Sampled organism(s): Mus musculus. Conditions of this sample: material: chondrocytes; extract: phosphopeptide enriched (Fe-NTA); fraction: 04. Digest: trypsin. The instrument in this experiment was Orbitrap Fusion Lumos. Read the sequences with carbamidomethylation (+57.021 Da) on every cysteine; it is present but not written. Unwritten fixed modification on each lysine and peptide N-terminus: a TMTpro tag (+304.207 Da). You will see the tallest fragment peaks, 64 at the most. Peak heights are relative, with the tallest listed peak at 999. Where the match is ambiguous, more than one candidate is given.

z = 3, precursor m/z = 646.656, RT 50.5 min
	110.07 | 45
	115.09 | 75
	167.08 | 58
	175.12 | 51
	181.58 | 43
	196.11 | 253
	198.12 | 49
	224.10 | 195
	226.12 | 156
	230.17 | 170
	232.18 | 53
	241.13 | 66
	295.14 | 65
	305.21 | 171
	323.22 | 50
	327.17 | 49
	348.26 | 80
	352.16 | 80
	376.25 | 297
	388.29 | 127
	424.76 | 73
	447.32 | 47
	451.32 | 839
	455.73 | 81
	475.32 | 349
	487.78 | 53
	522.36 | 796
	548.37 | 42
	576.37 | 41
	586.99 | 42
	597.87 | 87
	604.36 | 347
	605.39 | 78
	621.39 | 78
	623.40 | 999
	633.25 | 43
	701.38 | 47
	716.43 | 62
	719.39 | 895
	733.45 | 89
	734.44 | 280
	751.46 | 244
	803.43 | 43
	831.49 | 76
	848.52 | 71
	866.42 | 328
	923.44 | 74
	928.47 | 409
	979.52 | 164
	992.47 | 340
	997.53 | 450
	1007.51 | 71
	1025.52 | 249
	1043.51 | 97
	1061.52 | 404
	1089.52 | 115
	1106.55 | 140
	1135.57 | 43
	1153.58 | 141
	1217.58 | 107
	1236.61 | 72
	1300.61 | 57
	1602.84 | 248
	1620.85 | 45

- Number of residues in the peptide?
  Its length is 12 residues.

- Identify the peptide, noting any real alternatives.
  AVEDM[Oxidation]GS[Phospho]PQTAK - confident, 99%

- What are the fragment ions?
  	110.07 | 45 none
	115.09 | 75 none
	167.08 | 58 none
	175.12 | 51 none
	181.58 | 43 none
	196.11 | 253 none
	198.12 | 49 internal-PQ-CO
	224.10 | 195 none
	226.12 | 156 internal-PQ
	230.17 | 170 none
	232.18 | 53 none
	241.13 | 66 none
	295.14 | 65 none
	305.21 | 171 intact tag
	323.22 | 50 none
	327.17 | 49 internal-PQT
	348.26 | 80 a1
	352.16 | 80 none
	376.25 | 297 b1
	388.29 | 127 none
	424.76 | 73 y5^2
	447.32 | 47 a2
	451.32 | 839 y1
	455.73 | 81 none
	475.32 | 349 b2
	487.78 | 53 y7-H3PO4^2
	522.36 | 796 y2
	548.37 | 42 none
	576.37 | 41 a3
	586.99 | 42 none
	597.87 | 87 none
	604.36 | 347 b3
	605.39 | 78 y3-H2O
	621.39 | 78 none
	623.40 | 999 y3
	633.25 | 43 none
	701.38 | 47 b4-H2O
	716.43 | 62 none
	719.39 | 895 b4
	733.45 | 89 y4-H2O
	734.44 | 280 y4-NH3
	751.46 | 244 y4
	803.43 | 43 none
	831.49 | 76 y5-NH3
	848.52 | 71 y5
	866.42 | 328 b5
	923.44 | 74 b6
	928.47 | 409 none
	979.52 | 164 none
	992.47 | 340 b7-H3PO4
	997.53 | 450 none
	1007.51 | 71 none
	1025.52 | 249 none
	1043.51 | 97 none
	1061.52 | 404 none
	1089.52 | 115 b8-H3PO4
	1106.55 | 140 none
	1135.57 | 43 none
	1153.58 | 141 none
	1217.58 | 107 b9-H3PO4
	1236.61 | 72 y9-H3PO4
	1300.61 | 57 none
	1602.84 | 248 none
	1620.85 | 45 none

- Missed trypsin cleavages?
  The peptide contains none.

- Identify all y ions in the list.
  y1, y2, y3, y4 and y5.

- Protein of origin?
  Clustered mitochondria protein homolog (Cluh, Q5SW19), residues 1294 to 1305.

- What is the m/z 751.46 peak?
  At m/z 751.46: y4, corresponding to the last 4 residues (QTAK), charge 1+.